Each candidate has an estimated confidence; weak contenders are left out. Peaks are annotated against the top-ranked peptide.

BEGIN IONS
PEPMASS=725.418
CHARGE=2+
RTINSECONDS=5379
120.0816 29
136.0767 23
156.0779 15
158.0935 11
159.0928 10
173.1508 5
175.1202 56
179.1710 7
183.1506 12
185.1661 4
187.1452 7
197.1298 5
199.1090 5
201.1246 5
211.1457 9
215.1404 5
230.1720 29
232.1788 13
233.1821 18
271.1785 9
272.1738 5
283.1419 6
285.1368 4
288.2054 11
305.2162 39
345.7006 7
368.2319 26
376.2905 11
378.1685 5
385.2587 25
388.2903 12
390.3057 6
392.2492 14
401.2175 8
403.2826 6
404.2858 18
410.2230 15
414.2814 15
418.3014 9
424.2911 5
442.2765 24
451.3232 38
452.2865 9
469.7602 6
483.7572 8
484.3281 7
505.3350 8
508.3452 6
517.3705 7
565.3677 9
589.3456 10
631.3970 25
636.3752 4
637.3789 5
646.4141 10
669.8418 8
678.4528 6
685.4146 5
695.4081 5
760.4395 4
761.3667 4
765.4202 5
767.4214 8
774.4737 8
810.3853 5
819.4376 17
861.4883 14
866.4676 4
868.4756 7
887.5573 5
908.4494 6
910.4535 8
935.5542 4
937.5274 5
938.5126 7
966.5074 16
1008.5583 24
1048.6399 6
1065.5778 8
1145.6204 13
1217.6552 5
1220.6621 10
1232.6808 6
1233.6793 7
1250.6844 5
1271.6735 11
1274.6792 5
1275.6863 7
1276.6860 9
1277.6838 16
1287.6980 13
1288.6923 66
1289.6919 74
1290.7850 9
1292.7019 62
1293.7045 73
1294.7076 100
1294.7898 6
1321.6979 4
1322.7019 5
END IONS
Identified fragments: y1 at 175.1202 | y2 at 288.2054 | y3 at 385.2587 | y4 at 484.3281 | y5 at 631.3970 | y6 at 760.4395 | y7 at 861.4883 | y8 at 1008.5583 | b1 at 442.2765 | b2 at 589.3456 | b4 at 819.4376 | b4++ at 410.2230 | b5 at 966.5074 | b5++ at 483.7572 | b6 at 1065.5778 | y1-NH3 at 158.0935 | y2-NH3 at 271.1785 | y3-NH3 at 368.2319 | b4-H2O++ at 401.2175 | a1 at 414.2814 | a5 at 938.5126 | internal FTE at 378.1685 | imm F at 120.0816 | whole tag at 305.2162
First choice: [TMTpro]-HFTEFVPLR - 99%
Modified residues: a TMTpro tag on the N-terminus
Formula: C63[13C]7H105N15[15N]2O16
Calculated monoisotopic mass: 1448.8101 Da
Backbone bonds with an ion: 8 of 8
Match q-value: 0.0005
Residues the ladder does not order: none

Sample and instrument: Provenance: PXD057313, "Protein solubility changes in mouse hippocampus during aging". The biological source of the sample is Mus musculus. Experimental condition: run type: fraction series; material: hippocampus; fraction: 9. Proteins were cut into peptides with trypsin. Acquisition: HCD on Orbitrap Exploris 480.